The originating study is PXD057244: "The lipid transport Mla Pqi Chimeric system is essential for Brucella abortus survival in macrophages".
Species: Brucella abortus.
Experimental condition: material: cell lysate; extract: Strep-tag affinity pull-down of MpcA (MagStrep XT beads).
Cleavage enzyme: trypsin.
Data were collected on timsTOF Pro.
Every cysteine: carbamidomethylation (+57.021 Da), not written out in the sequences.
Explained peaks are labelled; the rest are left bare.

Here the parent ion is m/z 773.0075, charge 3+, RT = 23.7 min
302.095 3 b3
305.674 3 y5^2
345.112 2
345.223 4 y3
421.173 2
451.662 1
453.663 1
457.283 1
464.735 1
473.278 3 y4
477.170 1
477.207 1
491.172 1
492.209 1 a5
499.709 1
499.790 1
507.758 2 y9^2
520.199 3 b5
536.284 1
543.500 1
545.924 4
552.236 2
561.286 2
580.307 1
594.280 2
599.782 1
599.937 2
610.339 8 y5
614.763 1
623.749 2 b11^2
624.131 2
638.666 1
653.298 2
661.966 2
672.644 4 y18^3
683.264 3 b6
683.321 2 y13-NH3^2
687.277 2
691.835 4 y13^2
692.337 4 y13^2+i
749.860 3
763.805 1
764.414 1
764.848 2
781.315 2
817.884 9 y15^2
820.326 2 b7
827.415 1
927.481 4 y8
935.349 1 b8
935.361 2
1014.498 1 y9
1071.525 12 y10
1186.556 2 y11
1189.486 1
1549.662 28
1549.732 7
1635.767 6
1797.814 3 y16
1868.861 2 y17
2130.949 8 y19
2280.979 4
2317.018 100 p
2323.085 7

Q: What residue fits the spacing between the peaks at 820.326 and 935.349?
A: Measured gap 115.023 versus residue mass 115.027: a match to aspartate (D).

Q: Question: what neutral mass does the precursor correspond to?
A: The value is 2316.001 Da, the product of (m/z − 1.00728) and 3.

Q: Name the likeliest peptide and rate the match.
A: ADDFAYHDPVDGSTSEHQGIR
Estimated confidence: 0.99
Lower-ranked matches: none in contention